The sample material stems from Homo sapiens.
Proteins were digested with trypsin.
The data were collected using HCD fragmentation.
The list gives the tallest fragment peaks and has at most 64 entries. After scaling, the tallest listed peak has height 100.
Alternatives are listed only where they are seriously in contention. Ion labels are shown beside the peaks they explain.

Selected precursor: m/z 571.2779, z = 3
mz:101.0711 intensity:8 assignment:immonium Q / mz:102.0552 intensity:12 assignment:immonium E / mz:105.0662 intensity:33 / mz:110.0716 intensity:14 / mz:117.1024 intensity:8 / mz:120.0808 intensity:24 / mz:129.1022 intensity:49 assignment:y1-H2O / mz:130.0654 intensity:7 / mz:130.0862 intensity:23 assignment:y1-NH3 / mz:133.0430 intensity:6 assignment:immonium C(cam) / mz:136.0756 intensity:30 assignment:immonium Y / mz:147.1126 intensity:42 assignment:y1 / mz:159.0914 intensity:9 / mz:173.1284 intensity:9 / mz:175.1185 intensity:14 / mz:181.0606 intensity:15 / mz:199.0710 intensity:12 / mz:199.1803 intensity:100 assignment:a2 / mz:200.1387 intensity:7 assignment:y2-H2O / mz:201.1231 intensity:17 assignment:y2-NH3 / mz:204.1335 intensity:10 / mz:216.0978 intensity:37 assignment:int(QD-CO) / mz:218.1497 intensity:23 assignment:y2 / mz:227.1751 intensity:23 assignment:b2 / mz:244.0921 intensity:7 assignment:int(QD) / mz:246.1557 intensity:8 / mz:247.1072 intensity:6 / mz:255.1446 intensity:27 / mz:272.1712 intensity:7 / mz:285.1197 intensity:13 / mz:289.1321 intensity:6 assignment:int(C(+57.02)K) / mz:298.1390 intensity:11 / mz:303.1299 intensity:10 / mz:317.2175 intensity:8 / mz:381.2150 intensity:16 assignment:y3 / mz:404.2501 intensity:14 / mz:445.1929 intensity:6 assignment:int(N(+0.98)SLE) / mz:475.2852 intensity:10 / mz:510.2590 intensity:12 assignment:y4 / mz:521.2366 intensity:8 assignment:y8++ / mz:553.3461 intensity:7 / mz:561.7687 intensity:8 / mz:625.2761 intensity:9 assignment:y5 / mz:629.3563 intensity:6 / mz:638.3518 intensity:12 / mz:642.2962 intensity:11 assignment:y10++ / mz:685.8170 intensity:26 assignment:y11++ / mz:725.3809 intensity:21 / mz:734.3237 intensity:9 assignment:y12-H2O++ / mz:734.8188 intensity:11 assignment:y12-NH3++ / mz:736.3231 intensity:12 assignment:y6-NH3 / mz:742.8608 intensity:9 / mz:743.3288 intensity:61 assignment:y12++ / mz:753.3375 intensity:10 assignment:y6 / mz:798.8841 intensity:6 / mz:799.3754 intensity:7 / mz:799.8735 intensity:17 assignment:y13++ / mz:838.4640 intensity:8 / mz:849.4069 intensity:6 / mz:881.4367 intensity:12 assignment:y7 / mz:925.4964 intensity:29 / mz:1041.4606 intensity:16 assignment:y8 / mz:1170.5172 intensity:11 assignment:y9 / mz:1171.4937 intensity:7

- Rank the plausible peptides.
  LLN(+0.98)SLEC(+57.02)KQDEYAK [99%]

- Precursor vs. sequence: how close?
  Calculated m/z: 571.2784; error: -0.9 ppm.

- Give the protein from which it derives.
  Armadillo repeat-containing protein 12 (ARMC12, Q5T9G4), residues 73 to 86.

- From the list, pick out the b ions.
  b2.